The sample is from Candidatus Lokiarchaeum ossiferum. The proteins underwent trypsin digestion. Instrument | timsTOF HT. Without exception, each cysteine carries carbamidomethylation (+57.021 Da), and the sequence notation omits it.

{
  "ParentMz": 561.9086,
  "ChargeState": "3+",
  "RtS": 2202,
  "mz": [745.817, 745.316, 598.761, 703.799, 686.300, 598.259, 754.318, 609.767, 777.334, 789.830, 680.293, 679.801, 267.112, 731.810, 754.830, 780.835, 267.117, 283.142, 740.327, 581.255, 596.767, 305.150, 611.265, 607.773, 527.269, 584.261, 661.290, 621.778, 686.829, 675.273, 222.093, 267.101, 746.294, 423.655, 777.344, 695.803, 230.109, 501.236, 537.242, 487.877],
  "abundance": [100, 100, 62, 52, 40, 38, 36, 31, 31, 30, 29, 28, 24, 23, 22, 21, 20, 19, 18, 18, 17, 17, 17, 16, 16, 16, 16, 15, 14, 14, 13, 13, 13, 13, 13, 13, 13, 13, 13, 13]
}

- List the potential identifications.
  MYFLTAHHCGMGTAS (0.99)

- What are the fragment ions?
  621.778: y12^2; 501.236: b8^2; 581.255: b9^2; 609.767: b10^2; 675.273: b11^2; 703.799: b12^2; 754.318: b13^2; 789.830: b14^2; 686.300: y13-18^2; 745.316: b13-18^2; 780.835: b14-18^2; 267.117: a2; 745.817: b13-18^2 M+1

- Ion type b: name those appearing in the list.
  b8, b9, b10, b11, b12, b13 and b14.

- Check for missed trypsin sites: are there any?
  None.

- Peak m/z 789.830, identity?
  m/z 789.830 is assigned as b14^2, that is, the first 14 residues (MYFLTAHHCGMGTA), charge 2+.